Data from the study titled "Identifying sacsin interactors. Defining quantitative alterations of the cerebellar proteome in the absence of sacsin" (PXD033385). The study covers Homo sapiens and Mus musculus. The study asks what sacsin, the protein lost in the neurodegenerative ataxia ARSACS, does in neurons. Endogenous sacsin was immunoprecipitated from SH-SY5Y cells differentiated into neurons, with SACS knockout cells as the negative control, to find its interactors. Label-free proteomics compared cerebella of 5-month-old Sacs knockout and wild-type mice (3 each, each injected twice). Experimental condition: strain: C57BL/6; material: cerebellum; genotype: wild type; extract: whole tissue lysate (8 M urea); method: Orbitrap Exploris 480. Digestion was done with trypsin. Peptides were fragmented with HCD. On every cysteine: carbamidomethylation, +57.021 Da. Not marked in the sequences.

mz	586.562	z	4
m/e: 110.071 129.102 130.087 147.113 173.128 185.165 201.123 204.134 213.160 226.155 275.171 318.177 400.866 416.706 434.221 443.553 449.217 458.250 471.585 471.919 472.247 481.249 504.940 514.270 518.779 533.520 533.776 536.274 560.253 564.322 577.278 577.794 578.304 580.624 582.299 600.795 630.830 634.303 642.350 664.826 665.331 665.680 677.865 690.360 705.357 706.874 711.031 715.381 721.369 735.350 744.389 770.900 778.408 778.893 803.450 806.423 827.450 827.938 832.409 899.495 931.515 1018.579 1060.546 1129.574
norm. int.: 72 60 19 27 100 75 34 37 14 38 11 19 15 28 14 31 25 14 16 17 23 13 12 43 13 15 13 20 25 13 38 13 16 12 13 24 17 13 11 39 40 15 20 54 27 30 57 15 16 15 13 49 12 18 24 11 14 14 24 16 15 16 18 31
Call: LVHSRPLSQHQEQIIQMNGK, 50%; LVHSRPLSQHQEQILQMNGK, 50%
I/L variants: identical fragment masses.
Interpreted peaks (best match): {"110.071": "immonium H", "129.102": "y1-H2O", "130.087": "y1-NH3", "147.113": "y1", "173.128": "int(LS-CO)", "185.165": "a2", "201.123": "int(LS)", "204.134": "y2", "213.160": "b2", "318.177": "y3", "449.217": "y4", "471.585": "b12^3", "471.919": "b12^3 iso1", "514.270": "b13^3", "560.253": "y5-NH3", "577.278": "y5", "642.350": "b11^2", "690.360": "y6", "706.874": "b12^2", "711.031": "y18^3", "770.900": "b13^2", "803.450": "y7", "827.450": "b14^2", "1018.579": "b9", "1060.546": "y9"}